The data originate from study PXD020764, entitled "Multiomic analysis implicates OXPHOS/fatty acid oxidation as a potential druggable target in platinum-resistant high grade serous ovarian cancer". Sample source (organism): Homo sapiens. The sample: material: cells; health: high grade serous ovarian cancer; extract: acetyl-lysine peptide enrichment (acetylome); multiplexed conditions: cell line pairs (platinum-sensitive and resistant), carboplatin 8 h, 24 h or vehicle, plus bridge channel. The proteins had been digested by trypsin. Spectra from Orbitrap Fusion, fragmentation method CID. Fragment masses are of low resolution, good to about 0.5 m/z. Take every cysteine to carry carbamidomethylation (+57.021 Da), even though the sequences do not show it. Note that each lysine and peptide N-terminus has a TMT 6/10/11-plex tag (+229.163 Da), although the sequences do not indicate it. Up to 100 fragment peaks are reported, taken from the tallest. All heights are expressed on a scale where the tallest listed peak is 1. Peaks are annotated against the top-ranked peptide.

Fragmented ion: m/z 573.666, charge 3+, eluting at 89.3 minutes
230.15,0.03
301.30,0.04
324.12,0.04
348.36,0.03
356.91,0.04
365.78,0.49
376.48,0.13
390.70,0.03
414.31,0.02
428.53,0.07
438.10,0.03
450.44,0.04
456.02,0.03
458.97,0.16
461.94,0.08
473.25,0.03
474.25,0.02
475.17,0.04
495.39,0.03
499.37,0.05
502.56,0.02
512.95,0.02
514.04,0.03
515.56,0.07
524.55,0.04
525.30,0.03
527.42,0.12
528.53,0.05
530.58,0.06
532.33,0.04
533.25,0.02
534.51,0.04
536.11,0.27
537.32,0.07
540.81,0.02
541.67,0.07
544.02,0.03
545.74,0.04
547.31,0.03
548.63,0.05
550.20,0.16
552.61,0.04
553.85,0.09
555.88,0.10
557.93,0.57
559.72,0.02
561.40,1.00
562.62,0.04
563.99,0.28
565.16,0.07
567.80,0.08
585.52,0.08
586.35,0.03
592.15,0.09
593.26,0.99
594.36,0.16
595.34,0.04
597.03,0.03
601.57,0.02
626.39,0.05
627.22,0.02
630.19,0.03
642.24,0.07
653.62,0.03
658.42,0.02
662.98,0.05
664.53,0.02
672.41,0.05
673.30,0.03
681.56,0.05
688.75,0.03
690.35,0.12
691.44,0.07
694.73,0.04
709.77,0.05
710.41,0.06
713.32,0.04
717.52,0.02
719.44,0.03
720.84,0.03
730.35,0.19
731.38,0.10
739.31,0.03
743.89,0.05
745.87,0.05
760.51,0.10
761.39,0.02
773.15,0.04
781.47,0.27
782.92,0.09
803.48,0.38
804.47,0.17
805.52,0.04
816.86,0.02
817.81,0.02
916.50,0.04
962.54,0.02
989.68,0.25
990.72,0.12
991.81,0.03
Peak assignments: 376.48 [y(1)], 536.11 [y(2)], 593.26 [y(3)], 730.35 [y(4)], 365.78 [y(4)++], 916.50 [y(5)], 458.97 [y(5)++], 301.30 [b(1)], 414.31 [b(2)], 527.42 [b(3)], 690.35 [b(4)], 803.48 [b(5)], 989.68 [b(6)], 563.99 [b(7)++], 592.15 [b(8)++], 528.53 [b(3) isotope], 594.36 [y(3) isotope], 731.38 [y(4) isotope], 804.47 [b(5) isotope], 990.72 [b(6) isotope]
ID: ALIYLWHGCK [secure, 99%]
PTMs: only the fixed ones
Intensity explained: 45%
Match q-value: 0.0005
From protein: Supervillin (SVIL, O95425)
Protein positions: 1920-1929
Measured neutral mass: 1717.976 Da
Order taken from the database: none